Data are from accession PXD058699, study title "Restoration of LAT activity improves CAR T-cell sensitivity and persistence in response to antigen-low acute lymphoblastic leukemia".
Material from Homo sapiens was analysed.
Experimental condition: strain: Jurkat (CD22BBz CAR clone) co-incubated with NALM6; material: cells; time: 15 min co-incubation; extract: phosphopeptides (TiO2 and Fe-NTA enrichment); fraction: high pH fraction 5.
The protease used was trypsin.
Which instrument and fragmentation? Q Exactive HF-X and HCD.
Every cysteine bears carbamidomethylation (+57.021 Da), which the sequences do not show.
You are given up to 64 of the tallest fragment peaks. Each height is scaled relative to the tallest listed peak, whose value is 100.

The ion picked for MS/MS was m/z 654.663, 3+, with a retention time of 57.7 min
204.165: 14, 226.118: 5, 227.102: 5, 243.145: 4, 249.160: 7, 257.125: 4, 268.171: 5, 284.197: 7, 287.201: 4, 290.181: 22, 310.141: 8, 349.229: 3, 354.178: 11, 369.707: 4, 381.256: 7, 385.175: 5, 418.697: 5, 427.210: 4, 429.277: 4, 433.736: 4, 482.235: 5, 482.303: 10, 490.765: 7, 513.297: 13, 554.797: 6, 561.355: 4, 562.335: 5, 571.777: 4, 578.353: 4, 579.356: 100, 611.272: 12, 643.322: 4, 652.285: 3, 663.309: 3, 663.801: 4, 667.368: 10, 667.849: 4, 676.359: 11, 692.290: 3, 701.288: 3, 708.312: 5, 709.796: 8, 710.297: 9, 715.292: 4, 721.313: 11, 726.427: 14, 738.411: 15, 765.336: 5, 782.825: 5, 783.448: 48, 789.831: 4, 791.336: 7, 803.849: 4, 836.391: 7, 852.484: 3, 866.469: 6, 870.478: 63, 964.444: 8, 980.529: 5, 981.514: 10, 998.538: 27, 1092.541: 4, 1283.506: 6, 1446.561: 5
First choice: AK(+4.03)T(+79.97)PEPGAQQSGFPTLSR(+6.02) (0.99)
Mods: a SILAC label on K2, phosphorylation on T3 and a heavy SILAC label on R18 | Calculated monoisotopic mass: 1960.9653 Da | Backbone bonds with an ion: 13 of 17 | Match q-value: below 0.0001 | Taxon: Homo sapiens | Order not fixed by the main ion series: A1-K2, P6-A8, S17-R18
Ion assignments:
- 204.165: b(2)
- 226.118: int PGA
- 227.102: int PE
- 257.125: int QQ
- 268.171: y(2)
- 287.201: b(3)-H3PO4
- 290.181: y(5)^2
- 354.178: int PGAQ
- 369.707: b(8)-H3PO4^2
- 381.256: y(3)
- 385.175: b(3)
- 418.697: b(8)^2
- 433.736: b(9)-H3PO4^2
- 482.235: b(4)
- 482.303: y(4)
- 490.765: y(9)-H2O^2
- 513.297: b(5)-H3PO4
- 554.797: y(10)-H2O^2
- 562.335: y(5)-NH3
- 579.356: y(5)
- 611.272: b(5)
- 643.322: b(13)-H3PO4^2
- 667.368: b(7)-H3PO4
- 667.849: y(13)-NH3^2
- 676.359: y(13)^2
- 726.427: y(6)
- 738.411: b(8)-H3PO4
- 783.448: y(7)
- 836.391: b(8)
- 866.469: b(9)-H3PO4
- 870.478: y(8)
- 964.444: b(9)
- 980.529: y(9)-H2O
- 981.514: y(9)-NH3
- 998.538: y(9)